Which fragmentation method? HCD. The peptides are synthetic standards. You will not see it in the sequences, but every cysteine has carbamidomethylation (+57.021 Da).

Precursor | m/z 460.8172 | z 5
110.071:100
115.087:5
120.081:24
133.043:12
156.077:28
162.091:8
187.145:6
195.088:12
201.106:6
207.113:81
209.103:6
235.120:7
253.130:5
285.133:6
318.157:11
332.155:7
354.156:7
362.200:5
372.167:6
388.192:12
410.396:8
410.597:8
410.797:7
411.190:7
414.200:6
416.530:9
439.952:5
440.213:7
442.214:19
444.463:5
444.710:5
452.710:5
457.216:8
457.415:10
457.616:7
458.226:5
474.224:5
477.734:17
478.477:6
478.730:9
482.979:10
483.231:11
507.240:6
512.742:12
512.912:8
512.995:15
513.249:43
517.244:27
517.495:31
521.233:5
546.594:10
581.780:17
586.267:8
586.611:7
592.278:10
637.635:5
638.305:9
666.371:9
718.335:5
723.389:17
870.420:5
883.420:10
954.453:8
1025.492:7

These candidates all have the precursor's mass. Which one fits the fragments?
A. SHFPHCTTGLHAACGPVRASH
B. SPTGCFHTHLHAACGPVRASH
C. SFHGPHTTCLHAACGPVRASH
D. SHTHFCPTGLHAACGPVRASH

It is C, SFHGPHTTCLHAACGPVRASH. Matches (b and y ions) = 13 for A, 12 for B, 18 for C and 12 for D.

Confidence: high
Fragment ions: 110.071: H immonium | 120.081: F immonium | 133.043: C(cam) immonium | 156.077: y1 | 195.088: internal-HG | 207.113: a2 | 209.103: internal-HA | 235.120: internal-PH | 285.133: internal-FH | 332.155: b6^2 | 354.156: b3-18 | 362.200: y7^2 | 372.167: b3 | 388.192: y11^3 | 442.214: y8^2 | 457.216: precursor-18^5 | 457.415: precursor-17^5 | 457.616: precursor-17^5 isotope | 477.734: y9^2 | 512.912: y14^3 | 513.249: y10^2 | 546.594: y15^3 | 581.780: y11^2 | 592.278: y16^3 | 666.371: y6 | 718.335: y13^2 | 723.389: y7 | 883.420: y8 | 954.453: y9 | 1025.492: y10